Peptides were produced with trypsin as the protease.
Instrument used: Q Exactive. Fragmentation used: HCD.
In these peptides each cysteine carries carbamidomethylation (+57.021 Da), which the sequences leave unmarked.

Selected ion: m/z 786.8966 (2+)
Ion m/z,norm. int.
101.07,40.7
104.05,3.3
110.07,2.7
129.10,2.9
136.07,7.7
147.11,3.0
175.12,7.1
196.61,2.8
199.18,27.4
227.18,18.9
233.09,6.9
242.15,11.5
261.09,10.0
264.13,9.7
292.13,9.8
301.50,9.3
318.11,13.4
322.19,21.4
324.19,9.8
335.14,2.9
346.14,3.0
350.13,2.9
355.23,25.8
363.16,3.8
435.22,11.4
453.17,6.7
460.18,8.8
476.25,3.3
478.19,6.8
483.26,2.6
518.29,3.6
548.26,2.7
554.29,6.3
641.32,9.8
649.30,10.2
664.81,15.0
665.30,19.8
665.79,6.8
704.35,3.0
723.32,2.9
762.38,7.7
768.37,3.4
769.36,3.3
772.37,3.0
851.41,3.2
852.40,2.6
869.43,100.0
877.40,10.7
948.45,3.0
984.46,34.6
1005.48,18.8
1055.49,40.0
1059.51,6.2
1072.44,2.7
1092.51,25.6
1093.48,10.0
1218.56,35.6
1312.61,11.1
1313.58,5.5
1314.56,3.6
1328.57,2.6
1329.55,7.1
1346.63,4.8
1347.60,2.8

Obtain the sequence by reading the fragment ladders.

Precursor: m/z 786.8966; charge: 2+; neutral mass: 1571.779 Da.

The y series is read from the C-terminus and starts from water plus a proton (19.018):
y1 147.11: +128.09 = K
y ion 483.26: +336.15 = an unassigned stretch
y ion 554.29: +71.03 = A
y ion 641.32: +87.03 = S
y ion 772.37: +131.05 = M
y ion 869.43: +97.06 = P
y ion 984.46: +115.03 = D
y ion 1055.49: +71.03 = A
y ion 1218.56: +163.07 = Y
y ion 1346.63: +128.07 = Q
End of the y ladder to MH+: 226.16 = maybe L/I + L/I

b series, N-terminal end first, starting from the mass of a proton (1.007):
b2 227.18: +226.17 = maybe L/I + L/I
b3 355.23: +128.05 = Q
b4 518.29: +163.06 = Y
b ion 704.35: +186.06 = a gap that may be W, or A + D, or E + G (this step gives no order)

From these steps alone: [gap 226.17]QYADPMSA[gap 336.15]K.

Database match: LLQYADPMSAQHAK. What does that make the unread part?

Gap 226.17 -> LL (226.168)
Gap 336.15 -> QHA (336.155)
Peptide mass: 1571.777 Da (calculated).

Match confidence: secure
Identified fragments: 147.11 [y1], 483.26 [y4], 554.29 [y5], 641.32 [y6], 772.37 [y7], 869.43 [y8], 435.22 [y8++], 984.46 [y9], 1055.49 [y10], 1218.56 [y11], 1346.63 [y12], 227.18 [b2], 355.23 [b3], 518.29 [b4], 704.35 [b6], 129.10 [y1-H2O], 851.41 [y8-H2O], 852.40 [y8-NH3], 664.81 [y12-H2O++], 665.30 [y12-NH3++], 199.18 [a2], 264.13 [int. QY-CO], 292.13 [int. QY], 350.13 [int. YAD], 363.16 [int. QYA], 476.25 [int. LQYA], 101.07 [imm(Q)], 104.05 [imm(M)], 110.07 [imm(H)], 136.07 [imm(Y)]